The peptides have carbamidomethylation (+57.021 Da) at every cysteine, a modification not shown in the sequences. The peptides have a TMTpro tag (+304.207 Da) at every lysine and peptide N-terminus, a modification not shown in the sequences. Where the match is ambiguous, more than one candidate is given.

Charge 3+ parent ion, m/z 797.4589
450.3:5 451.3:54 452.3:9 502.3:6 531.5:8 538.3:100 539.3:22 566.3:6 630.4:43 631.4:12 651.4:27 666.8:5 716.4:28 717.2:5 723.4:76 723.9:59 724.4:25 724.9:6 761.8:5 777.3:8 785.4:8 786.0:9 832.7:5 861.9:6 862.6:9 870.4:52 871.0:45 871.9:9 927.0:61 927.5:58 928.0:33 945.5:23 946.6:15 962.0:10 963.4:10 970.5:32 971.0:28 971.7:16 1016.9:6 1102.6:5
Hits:
1) IIVPM[Oxidation]DTQNIFFISK [99%]
Molecular formula: C99[13C]14H182N20[15N]4O29S
Precursor mass error: -1.2 ppm
Backbone bonds with an ion: 8 of 14
Neutral mass: 2389.355 Da
Specificity: one end was not made by the enzyme
Residues the ladder does not order: I1-I2, M5-N9
Peak annotations: 451.3 = y1, 452.3 = y1+i, 531.5 = b2, 538.3 = y2, 539.3 = y2+i, 630.4 = b3, 631.4 = b3+i, 651.4 = y3, 666.8 = b9(2+), 723.4 = b10(2+), 832.7 = y11(2+), 870.4 = b12(2+), 927.0 = b13(2+), 945.5 = y5, 946.6 = y5+i, 962.0 = b14-H2O(2+) or b14-NH3(2+), 970.5 = b14(2+)

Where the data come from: Sample organism: Macaca mulatta. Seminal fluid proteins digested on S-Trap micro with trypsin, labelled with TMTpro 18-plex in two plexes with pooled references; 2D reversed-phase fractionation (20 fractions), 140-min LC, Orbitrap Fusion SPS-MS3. Conditions of this sample: run type: fraction series; material: seminal fluid; mixed conditions: pre-THC, moderate THC, heavy THC and post-discontinuation samples plus pooled reference. Proteins were subjected to digestion with trypsin. Note that the instrument was Orbitrap Fusion. Fragment masses are of low resolution, good to about 0.5 m/z.